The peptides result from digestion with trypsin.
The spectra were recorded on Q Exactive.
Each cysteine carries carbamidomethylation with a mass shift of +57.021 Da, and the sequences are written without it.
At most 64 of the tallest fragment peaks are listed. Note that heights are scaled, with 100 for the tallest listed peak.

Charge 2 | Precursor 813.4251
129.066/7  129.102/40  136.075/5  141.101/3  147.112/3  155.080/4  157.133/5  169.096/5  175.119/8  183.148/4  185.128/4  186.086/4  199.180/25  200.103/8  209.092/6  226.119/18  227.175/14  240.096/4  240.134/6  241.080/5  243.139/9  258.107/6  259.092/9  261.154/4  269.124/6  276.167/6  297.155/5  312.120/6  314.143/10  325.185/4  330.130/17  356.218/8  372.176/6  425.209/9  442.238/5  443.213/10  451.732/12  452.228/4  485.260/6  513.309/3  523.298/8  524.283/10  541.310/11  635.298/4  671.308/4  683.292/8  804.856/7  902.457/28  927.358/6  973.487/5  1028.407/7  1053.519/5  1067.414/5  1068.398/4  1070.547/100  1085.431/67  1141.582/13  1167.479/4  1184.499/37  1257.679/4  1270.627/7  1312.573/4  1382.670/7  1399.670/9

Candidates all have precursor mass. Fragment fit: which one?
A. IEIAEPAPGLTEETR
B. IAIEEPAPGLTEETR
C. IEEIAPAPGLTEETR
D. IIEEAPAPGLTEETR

Answer: D

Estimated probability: 99%
Ion assignments: 175.119 y1 | 199.180 a2 | 226.119 int APG | 227.175 b2 | 240.134 int APA | 276.167 y2 | 312.120 int EEA-H2O | 330.130 int EEA | 356.218 b3 | 372.176 int IEE | 443.213 int IEEA | 451.732 y8²⁺ | 485.260 b4 | 635.298 y5 | 902.457 y8 | 973.487 y9 | 1053.519 y10-NH3 | 1070.547 y10 | 1141.582 y11 | 1270.627 y12 | 1399.670 y13